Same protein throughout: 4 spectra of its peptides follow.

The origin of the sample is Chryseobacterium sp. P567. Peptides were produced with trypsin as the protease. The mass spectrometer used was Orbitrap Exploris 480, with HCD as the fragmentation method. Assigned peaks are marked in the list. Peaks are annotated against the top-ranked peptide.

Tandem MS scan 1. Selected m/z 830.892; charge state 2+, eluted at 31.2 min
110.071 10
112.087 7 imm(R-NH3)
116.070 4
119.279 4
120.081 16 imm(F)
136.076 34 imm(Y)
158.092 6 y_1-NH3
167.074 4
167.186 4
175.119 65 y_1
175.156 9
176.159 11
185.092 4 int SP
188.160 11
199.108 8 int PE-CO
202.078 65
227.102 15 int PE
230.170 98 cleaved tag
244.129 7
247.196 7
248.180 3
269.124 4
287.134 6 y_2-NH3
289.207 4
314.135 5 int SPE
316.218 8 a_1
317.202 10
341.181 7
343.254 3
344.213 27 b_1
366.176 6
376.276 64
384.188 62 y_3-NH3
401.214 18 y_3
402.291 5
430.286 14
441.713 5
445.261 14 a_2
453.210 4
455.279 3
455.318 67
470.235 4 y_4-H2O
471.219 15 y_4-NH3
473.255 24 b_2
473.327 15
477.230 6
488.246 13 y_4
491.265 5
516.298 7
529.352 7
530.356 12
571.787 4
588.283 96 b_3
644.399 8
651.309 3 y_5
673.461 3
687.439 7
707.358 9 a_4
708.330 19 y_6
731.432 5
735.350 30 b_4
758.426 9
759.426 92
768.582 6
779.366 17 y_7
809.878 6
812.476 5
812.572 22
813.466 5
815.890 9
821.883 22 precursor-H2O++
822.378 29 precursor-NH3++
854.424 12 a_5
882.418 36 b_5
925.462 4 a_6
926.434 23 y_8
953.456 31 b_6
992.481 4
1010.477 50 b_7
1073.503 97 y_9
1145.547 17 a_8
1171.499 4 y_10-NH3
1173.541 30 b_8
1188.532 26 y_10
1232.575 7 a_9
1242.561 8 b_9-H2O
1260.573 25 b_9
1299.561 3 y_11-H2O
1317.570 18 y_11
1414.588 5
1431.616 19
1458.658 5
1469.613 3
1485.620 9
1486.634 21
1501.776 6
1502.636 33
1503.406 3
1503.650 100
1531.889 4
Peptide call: (+229.16)-NEDFFAGYSPER (confidence 99%)

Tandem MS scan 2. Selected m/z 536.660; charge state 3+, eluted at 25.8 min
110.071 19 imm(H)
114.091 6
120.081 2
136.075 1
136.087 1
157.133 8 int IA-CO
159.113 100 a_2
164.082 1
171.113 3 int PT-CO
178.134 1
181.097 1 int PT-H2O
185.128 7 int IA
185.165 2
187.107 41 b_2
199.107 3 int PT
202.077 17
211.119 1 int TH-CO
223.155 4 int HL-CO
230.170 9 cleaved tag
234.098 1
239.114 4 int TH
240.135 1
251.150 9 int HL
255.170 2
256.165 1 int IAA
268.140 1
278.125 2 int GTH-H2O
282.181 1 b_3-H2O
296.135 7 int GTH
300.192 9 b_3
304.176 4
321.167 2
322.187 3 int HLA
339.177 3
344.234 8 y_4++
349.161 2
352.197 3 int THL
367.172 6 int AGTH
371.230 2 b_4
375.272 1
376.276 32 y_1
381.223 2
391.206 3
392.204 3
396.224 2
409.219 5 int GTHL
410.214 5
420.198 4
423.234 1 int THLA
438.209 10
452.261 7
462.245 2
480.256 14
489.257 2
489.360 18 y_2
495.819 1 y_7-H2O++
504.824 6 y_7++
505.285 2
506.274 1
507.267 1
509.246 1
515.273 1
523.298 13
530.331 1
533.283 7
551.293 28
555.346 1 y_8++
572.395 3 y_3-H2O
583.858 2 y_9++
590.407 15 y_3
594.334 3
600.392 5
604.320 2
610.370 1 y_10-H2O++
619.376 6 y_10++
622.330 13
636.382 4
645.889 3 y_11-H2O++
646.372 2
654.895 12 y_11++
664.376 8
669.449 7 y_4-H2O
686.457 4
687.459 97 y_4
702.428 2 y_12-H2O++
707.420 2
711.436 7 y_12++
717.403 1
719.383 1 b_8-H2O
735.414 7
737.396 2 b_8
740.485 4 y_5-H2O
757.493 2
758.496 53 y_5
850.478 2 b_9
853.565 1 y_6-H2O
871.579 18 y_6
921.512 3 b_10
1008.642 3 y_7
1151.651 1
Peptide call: SVIAAGTHLAPTIK(+229.16) (confidence 99%)

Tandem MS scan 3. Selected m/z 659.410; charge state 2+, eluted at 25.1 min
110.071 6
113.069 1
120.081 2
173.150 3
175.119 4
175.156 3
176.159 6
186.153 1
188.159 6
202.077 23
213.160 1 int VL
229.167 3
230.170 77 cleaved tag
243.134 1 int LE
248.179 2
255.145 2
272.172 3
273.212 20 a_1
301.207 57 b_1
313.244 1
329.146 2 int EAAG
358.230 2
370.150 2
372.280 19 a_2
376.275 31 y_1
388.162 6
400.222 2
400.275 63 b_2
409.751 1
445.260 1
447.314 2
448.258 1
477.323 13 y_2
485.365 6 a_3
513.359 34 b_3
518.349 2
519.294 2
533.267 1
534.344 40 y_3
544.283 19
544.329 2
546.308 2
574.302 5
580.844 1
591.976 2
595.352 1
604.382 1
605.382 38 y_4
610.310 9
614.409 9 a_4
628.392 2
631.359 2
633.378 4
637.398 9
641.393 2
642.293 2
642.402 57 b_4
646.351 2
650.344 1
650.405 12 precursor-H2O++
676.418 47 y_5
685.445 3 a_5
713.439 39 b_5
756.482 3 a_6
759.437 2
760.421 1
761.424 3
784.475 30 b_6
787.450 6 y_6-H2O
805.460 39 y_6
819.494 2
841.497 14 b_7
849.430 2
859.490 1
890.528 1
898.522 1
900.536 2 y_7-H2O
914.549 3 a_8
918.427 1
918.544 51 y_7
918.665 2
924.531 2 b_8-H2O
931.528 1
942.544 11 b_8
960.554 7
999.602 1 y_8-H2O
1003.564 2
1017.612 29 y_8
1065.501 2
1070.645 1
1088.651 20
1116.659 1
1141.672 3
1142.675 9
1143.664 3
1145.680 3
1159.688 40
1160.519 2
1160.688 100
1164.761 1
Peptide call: (+229.16)-AVLEAAGTK(+229.16) (confidence 99%)

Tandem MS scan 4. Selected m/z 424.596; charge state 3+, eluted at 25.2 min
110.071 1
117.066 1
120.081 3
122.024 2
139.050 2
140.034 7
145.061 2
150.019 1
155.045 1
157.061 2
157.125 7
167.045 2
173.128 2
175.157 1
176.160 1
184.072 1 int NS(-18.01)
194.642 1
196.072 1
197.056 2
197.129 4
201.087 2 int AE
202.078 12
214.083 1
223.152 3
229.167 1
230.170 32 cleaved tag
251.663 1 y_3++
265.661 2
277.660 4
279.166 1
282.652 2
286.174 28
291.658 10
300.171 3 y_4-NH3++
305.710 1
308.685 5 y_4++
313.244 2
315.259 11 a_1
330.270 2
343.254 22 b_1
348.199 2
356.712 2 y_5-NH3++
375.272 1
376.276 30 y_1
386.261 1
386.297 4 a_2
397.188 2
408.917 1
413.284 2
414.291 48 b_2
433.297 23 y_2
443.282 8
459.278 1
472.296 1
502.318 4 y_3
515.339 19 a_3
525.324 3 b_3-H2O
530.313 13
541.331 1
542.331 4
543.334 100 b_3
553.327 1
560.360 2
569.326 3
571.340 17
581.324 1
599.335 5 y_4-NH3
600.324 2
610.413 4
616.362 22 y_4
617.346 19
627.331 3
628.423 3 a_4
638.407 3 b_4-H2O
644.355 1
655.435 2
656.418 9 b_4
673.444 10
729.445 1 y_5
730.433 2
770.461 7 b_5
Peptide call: (+229.16)-IAELNS(-18.01)GK(+229.16) (confidence 90%)

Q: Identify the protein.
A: Nucleotide sugar dehydrogenase (EU348_16750, A0A411DQT2, Chryseobacterium indologenes).

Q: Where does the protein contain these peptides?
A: IAELNSGK (39-46), NEDFFAGYSPER (153-164), SVIAAGTHLAPTIK (198-211), AVLEAAGTK (247-255).

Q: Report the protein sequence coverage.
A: That is 43 of 431 residues, so 10%.